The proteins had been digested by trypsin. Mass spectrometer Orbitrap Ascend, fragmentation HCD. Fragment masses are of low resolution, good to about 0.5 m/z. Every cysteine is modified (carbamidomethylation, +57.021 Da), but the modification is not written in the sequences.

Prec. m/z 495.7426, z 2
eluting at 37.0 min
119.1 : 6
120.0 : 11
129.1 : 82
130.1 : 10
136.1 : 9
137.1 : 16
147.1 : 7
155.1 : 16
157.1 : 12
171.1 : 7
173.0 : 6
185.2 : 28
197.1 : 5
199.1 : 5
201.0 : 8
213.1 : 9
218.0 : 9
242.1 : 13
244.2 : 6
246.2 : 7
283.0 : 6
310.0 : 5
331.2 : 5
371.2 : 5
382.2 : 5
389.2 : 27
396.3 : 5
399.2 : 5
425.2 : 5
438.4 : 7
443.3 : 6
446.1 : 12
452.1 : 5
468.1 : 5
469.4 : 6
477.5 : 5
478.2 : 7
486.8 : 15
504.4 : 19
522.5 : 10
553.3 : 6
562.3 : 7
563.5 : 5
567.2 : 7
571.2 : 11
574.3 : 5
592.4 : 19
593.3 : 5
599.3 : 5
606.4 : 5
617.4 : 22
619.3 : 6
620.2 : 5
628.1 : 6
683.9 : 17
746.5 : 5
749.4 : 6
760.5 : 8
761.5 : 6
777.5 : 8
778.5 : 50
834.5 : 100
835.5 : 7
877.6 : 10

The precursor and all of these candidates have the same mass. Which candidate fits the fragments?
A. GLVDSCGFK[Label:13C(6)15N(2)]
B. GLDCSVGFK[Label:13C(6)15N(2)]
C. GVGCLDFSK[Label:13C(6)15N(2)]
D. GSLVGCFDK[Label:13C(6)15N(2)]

It's C: GVGCLDFSK[Label:13C(6)15N(2)].

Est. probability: 0.99
Interpreted peaks: immonium F = 120.0 | a2 = 129.1 | y1-H2O = 137.1 | y1 = 155.1 | b2 = 157.1 | y2 = 242.1 | y3-H2O = 371.2 | y3 = 389.2 | p-H2O^2+ = 486.8 | y4 = 504.4 | y5-H2O = 599.3 | y5 = 617.4 | b7 = 749.4 | y6 = 777.5 | y7 = 834.5 | y7 isotope = 835.5